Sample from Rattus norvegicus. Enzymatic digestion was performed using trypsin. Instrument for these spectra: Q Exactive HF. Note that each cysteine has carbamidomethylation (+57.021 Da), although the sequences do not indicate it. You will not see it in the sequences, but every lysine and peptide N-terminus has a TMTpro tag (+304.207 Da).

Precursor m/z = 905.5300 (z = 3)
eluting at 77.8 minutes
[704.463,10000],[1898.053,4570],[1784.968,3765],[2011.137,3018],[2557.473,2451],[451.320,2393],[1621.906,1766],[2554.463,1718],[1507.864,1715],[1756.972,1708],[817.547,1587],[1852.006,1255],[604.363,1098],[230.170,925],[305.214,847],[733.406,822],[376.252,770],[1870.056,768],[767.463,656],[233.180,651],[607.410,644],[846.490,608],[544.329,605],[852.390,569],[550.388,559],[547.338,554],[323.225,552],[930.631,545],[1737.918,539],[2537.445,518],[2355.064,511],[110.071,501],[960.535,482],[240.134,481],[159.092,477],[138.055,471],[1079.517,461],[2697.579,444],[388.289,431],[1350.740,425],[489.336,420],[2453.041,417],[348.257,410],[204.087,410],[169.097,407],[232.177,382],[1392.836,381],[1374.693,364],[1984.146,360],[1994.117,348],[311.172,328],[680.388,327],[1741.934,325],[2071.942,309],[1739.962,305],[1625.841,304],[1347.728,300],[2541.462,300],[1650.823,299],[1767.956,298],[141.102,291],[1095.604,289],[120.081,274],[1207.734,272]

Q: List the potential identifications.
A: AIDEINKDNYLLPGVK
Confidence: probable
Also possible: none found

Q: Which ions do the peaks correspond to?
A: 305.214 is intact tag | 348.257 is a1 | 376.252 is b1 | 451.320 is y1 | 489.336 is b2 | 550.388 is y2 | 604.363 is b3 | 607.410 is y3 | 704.463 is y4 | 733.406 is b4 | 817.547 is y5 | 846.490 is b5 | 930.631 is y6 | 960.535 is b6 | 1207.734 is y8 | 1392.836 is b7 | 1507.864 is b8 | 1621.906 is b9 | 1756.972 is a10 | 1767.956 is b10-NH3 | 1784.968 is b10 | 1870.056 is a11 | 1898.053 is b11 | 1994.117 is b12-NH3 | 2011.137 is b12

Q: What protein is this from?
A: Metabotropic glutamate receptor 3 (Grm3, P31422), residues 75 to 90.